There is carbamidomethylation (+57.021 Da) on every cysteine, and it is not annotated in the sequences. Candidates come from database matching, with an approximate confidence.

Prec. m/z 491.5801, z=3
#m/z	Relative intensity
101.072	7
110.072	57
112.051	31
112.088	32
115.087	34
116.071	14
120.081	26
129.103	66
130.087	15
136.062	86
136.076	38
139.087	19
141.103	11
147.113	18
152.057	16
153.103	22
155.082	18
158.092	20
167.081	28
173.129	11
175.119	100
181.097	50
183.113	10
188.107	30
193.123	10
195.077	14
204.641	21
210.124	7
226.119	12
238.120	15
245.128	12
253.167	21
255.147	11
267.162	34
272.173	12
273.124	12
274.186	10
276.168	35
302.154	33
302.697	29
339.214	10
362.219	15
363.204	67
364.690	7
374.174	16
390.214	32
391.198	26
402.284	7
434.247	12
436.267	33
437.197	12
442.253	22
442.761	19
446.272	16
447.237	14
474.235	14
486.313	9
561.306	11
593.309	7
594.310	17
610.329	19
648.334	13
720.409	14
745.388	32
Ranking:
- LRS(+79.97)PPPPSDIASR (0.99)
Chemical formula: C60H102N19O22P; Theoretical neutral mass: 1471.7184 Da; Matched intensity: 23%; Bonds covered: 6 of 12; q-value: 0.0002; Neutral mass: 1471.718 Da
Peaks accounted for:
112.088,imm. R-NH3
158.092,y1-NH3
175.119,y1
245.128,y2-NH3
253.167,b2-NH3
267.162,b5-H3PO4++
339.214,b3-H3PO4
436.267,b4-H3PO4
437.197,b3
446.272,y4
561.306,y5
648.334,y6
745.388,y7

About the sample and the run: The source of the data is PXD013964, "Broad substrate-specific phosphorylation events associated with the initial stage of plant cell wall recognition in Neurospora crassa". Taxonomy: Neurospora crassa. Enzyme: trypsin. Instrument used: Q Exactive.